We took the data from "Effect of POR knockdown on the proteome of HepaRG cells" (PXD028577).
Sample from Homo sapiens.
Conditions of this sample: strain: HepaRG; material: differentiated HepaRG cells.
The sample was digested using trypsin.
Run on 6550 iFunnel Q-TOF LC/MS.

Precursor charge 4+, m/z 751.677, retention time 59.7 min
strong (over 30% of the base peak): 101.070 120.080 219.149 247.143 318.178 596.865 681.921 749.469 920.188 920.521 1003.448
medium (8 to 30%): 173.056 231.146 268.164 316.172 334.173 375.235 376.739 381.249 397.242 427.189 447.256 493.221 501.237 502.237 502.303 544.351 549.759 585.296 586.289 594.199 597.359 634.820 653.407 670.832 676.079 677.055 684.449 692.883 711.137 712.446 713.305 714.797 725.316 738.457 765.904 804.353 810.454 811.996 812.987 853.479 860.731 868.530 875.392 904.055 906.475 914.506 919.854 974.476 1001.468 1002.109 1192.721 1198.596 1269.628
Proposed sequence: FVSLEGFAQPVAIFLGIPFAKPPLGPLR with a sodium ion in place of a proton (+21.982 Da) (unlocalised) [low]
Peak assignments: {"y11++": 596.865, "y26+++ M+2": 920.521, "a2": 219.149, "b2": 247.143, "imm F": 120.080, "y13++": 681.921, "imm Q": 101.070, "y26+++ M+1": 920.188, "y7": 749.469, "y17++": 904.055, "y15++": 811.996, "y7++": 375.235, "y16++": 868.530, "PVA internal": 268.164, "b4": 447.256, "b3": 334.173, "y14++": 738.457, "y19++": 1002.109, "b9": 1001.468, "y11": 1192.721, "y12++": 653.407, "y26+++": 919.854, "PVAI internal": 381.249}